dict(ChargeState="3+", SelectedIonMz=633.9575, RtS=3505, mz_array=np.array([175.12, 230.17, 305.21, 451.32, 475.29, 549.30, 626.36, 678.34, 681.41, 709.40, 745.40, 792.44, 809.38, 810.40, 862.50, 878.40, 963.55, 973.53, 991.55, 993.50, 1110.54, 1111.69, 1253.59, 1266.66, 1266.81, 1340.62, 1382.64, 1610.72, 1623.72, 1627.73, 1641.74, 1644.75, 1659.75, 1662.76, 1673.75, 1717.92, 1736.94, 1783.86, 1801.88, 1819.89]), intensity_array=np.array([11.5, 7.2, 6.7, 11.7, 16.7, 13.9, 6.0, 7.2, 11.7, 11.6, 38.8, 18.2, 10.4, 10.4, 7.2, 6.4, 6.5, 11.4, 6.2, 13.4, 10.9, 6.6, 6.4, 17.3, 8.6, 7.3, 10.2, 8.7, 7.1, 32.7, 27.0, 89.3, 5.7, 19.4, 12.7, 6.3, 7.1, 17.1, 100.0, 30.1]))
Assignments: y1 +R (175.12) | y5 (549.30) | y6 +E (678.34) | y7 +M (809.38) | y8-H3PO4 (878.40) | y12-H3PO4 (1382.64) | b4-H2O (792.44) | b6-H3PO4 (993.50) | b8-H3PO4 (1253.59) | b9-H3PO4 (1340.62) | cleaved tag (305.21)
Candidates, best first:
* [TMTpro]-DRFSNS[Phospho]MESLSSR, good, 90%
* [TMTpro]-DRFS[Phospho]NSMESLSSR, speculative, 10%
Same sequence; the site is what is uncertain.
Mods: a TMTpro tag on the N-terminus and phosphorylation on S6
Formula: C68[13C]7H124N21[15N]2O30PS
Calculated monoisotopic mass: 1898.8518 Da
Error: -0.6 ppm
Backbone bonds with an ion: 4 of 12
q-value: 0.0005
Protein: Inactive tyrosine-protein kinase PEAK1 (Peak1, Q69Z38)
Organism: Mus musculus
Order not fixed by the main ion series: D1-S6, S9-S12

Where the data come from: Organism of origin: Mus musculus. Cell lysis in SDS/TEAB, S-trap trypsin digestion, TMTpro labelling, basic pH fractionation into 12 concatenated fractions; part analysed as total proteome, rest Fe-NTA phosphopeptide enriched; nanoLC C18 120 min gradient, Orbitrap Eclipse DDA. Experimental condition: material: chondrocytes; extract: phosphopeptide enriched (Fe-NTA); fraction: 12. Digest: trypsin.